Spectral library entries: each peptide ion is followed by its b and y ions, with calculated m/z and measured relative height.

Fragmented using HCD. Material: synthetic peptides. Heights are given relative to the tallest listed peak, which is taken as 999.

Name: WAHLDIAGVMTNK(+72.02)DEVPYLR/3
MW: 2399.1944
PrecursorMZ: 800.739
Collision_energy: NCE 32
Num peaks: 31
175.1190 458 y1
274.6632 21 y4^2
288.2030 196 y2
312.1505 10 b5^2
395.1826 78 b3
446.2322 14 y7^2
451.2664 48 y3
482.2560 53 b9^2
508.2667 63 b4
548.3191 999 y4
598.3000 12 b11^2
623.2936 81 b5
647.3875 212 y5
719.3558 13 y11^2
736.3777 106 b6
755.3796 13 b13^2
776.4301 114 y6
807.4148 110 b7
864.4363 122 b8
889.4613 21 y15^2
891.4570 360 y7
963.5047 256 b9
975.4749 14 b17^2
1091.5731 80 y8
1094.5452 85 b10
1113.5486 3 b19^2
1195.5929 21 b11
1205.6161 75 y9
1306.6637 75 y10
1437.7042 10 y11
1753.8214 5 b15

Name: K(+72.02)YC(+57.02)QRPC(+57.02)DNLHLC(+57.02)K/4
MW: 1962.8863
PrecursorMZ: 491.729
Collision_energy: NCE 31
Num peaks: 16
147.1128 999 y1
262.1427 76 y6^3
307.1435 58 y2
364.1867 220 b2
394.1673 19 b8^3
404.6922 82 b5^2
438.2131 23 y10^3
524.2173 30 b3
530.2391 472 y8^2
533.2339 9 b7^2
534.2429 316 y12^3
557.2864 31 y4
590.7473 39 b8^2
652.2759 67 b4
704.3109 35 b10^2
829.3823 11 b12^2

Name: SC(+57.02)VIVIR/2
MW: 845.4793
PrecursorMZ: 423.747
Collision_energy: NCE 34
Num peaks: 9
175.1190 414 y1
248.0699 427 b2
288.2030 109 y2
347.1384 71 b3
380.2309 10 y6^2
387.2714 304 y3
500.3555 854 y4
599.4239 999 y5
759.4545 46 y6

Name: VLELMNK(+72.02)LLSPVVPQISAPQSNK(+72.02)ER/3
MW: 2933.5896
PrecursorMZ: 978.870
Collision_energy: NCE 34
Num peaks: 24
175.1190 137 y1
213.1598 57 b2
304.1616 22 y2
342.2024 92 b3
450.7466 26 b7^2
455.2864 33 b4
465.7356 103 y7^2
504.2776 40 y3
586.3269 39 b5
607.3467 31 b10^2
618.3206 44 y4
705.3526 110 y5
713.8679 117 y12^2
833.4112 80 y6
900.4859 142 b7
930.4639 999 y7
1001.5010 255 y8
1013.5700 99 b8
1088.5331 607 y9
1126.6541 57 b9
1201.6172 296 y10
1213.6860 44 b10
1329.6757 47 y11
1426.7285 675 y12